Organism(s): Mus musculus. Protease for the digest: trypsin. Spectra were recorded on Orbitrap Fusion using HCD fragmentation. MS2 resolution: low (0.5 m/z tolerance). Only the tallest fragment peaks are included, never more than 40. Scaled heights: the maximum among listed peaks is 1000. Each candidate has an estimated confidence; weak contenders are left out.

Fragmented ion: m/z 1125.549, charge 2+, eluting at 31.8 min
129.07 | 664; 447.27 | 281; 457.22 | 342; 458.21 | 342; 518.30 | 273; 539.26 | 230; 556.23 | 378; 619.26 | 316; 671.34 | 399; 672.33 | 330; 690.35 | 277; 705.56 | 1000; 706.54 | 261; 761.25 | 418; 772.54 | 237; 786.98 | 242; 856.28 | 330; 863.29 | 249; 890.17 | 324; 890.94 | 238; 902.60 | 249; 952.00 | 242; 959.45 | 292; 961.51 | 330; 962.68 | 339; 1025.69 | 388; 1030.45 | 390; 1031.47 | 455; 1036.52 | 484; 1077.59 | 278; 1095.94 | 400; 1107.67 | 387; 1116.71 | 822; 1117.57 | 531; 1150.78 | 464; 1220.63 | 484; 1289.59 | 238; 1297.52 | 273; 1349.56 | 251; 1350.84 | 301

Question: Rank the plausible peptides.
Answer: AEKQVDTEEAGMVTAATASNVK
Confidence: 0.99
Could also be: none in contention

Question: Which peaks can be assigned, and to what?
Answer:
y1-H2O: 129.07
y4: 447.27
b4: 457.22
y5: 518.30
b5-NH3: 539.26
b5: 556.23
y6: 619.26
b6: 671.34
y7: 690.35
y8: 761.25
b7 or b15-NH3++: 772.54
b18++: 902.60
y10: 961.51
y20++: 1025.69
b9: 1030.45
p-H2O++: 1116.71
y13: 1220.63
b12: 1289.59
y14: 1349.56